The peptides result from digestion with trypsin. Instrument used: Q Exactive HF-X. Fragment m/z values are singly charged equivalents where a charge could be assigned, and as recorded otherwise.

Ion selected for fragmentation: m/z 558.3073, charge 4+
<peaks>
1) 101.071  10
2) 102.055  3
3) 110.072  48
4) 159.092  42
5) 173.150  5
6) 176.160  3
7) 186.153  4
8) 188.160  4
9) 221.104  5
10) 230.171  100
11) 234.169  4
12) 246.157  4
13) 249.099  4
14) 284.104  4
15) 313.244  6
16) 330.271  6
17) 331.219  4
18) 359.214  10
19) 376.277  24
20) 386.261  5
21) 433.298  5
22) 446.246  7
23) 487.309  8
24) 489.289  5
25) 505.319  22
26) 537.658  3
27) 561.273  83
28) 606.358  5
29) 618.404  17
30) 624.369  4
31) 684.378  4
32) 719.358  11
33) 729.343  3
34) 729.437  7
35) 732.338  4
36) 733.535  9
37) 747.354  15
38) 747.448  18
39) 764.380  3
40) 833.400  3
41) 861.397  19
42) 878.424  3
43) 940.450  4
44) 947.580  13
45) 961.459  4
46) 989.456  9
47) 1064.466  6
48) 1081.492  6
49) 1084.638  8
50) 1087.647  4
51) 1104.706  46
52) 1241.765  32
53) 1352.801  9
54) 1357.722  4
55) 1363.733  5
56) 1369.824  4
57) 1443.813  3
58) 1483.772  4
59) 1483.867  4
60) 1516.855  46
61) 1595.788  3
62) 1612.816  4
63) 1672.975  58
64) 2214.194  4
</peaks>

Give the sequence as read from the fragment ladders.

Charge 4+ and m/z 558.3073 put the neutral mass of the precursor at 2229.200 Da.

Take water plus a proton (19.018) as the start and read the y series from the C-terminus:
y1 376.277: +357.259 = K(+229.16)
y2 505.319: +129.042 = E
y3 618.404: +113.085 = L/I
y4 747.448: +129.044 = E
y5 1104.706: +357.258 = K(+229.16)
y6 1241.765: +137.059 = H
y7 1369.824: +128.059 = Q
y8 1483.867: +114.043 = N
Delta mass, final y ion to intact peptide (MH+): 746.34 = a stretch that the mass alone does not identify

b series, N-terminal residue first, counted from a proton (1.007):
b1 359.214: +358.207 = E with the terminal +229.16
b2 446.246: +87.032 = S
b3 561.273: +115.027 = D
b4 747.354: +186.081 = W
b5 861.397: +114.043 = N
b6 989.456: +128.059 = Q
b8 1483.772: +494.316 = a mass that would fit H + K(+229.16)
b9 1612.816: +129.044 = E
Interval from the last b ion to the full peptide (MH+ less H2O): 599.38 = a stretch that the mass alone does not identify

The peptide in the match is [TMT6plex]-ESDWNQHK[TMT6plex]ELEK[TMT6plex], at 2229.200 Da by calculation. Telling L from I takes more than these masses.

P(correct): 0.99
Matched peaks: 230.17 (whole tag); 561.27 (b3); 110.07 (immonium H); 1104.71 (y5); 159.09 (immonium W); 1241.77 (y6); 376.28 (y1); 505.32 (y2); 861.40 (b5); 747.45 (y4); 618.40 (y3); 747.35 (b4); 719.36 (a4); 359.21 (b1); 101.07 (immonium Q); 1352.80 (y7-NH3); 989.46 (b6); 487.31 (y2-H2O); 446.25 (b2); 729.44 (y4-H2O); 606.36 (HK[TMT6plex]E-H2O internal); 1369.82 (y7); 1483.77 (b8); 1612.82 (b9); 1483.87 (y8); 961.46 (a6); 331.22 (a1); 624.37 (HK[TMT6plex]E internal); 102.06 (immonium E); 833.40 (a5); 1595.79 (b9-NH3); 729.34 (b4-H2O)